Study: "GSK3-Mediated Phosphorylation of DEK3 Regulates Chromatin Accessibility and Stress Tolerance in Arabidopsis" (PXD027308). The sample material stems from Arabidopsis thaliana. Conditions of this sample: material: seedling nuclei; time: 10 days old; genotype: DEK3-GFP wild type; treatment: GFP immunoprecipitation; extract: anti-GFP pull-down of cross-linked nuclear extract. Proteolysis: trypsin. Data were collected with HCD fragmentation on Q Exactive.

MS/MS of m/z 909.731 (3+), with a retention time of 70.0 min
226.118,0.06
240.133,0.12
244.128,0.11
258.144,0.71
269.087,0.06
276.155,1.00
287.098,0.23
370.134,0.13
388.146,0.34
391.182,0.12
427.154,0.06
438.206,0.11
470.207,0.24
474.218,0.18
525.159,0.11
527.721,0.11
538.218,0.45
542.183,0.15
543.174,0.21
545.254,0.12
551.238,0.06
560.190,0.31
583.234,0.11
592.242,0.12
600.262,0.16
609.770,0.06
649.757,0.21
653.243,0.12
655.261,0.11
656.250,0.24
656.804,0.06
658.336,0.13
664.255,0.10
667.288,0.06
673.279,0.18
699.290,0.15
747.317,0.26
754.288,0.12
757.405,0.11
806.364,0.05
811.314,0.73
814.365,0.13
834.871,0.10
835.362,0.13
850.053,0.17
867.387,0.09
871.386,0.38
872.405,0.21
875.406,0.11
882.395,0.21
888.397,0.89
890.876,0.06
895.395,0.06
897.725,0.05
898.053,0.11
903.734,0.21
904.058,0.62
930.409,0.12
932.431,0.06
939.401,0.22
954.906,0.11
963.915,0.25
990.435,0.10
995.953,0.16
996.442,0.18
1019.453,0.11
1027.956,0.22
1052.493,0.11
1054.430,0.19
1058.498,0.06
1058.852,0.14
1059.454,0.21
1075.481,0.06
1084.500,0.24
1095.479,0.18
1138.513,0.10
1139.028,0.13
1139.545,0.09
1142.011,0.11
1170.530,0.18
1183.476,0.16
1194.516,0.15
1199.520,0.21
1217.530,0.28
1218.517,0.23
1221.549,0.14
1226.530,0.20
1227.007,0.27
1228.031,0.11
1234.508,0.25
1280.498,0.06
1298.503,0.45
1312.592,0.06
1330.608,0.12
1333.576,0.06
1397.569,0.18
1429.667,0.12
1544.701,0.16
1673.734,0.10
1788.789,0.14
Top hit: DGNTGDIKEEGTLVDEDKGTDM[Oxidation]DEK (confidence 0.99)
Calculated mass: 2726.1712 Da
Bonds covered: 22 of 24
Precursor neutral mass: 2726.171 Da
Order not fixed by the main ion series: G2-N3, E24-K25
Assignments:
244.13	int DK
258.14	y2-18
269.09	b3-18
276.16	y2
287.10	b3
370.13	b4-18
388.15	b4
391.18	y3
427.15	b5-18
438.21	y8-64(2+)
470.21	y8(2+)
474.22	y4-64
527.72	y9(2+)
538.22	y4
542.18	b6-18
543.17	b6-17
560.19	b6
583.23	y10-18(2+)
592.24	y10(2+)
600.26	b12-18(2+)
649.76	y11(2+)
653.24	y5
655.26	b7-18
656.25	b7-17
656.80	b13-18(2+)
667.29	y12-64(2+)
673.28	b7
699.29	y12(2+)
747.32	y13-17(2+)
754.29	y6
806.36	y14(2+)
811.31	y7
814.37	y22(3+)
834.87	y15(2+)
871.39	y24(3+)
875.41	y8-64
888.40	parent-64(3+)
890.88	y16-17(2+)
903.73	parent-18(3+)
904.06	parent-17(3+)
930.41	b9
939.40	y8
954.91	y17-18(2+)
963.92	y17(2+)
990.44	y9-64
995.95	y18-64(2+)
1019.45	y18-17(2+)
1027.96	y18(2+)
1052.49	y19-64(2+)
1054.43	y9
1059.45	b10
1075.48	y19-18(2+)
1084.50	y19(2+)
1095.48	b21(2+)
1142.01	y20(2+)
1170.53	y21(2+)
1183.48	y10
1199.52	b12-18
1217.53	b12
1226.53	b23(2+)
1234.51	y11-64
1280.50	y11-18
1298.50	y11
1312.59	b13-18
1330.61	b13
1333.58	y12-64
1397.57	y12
1429.67	b14
1544.70	b15
1673.73	b16
1788.79	b17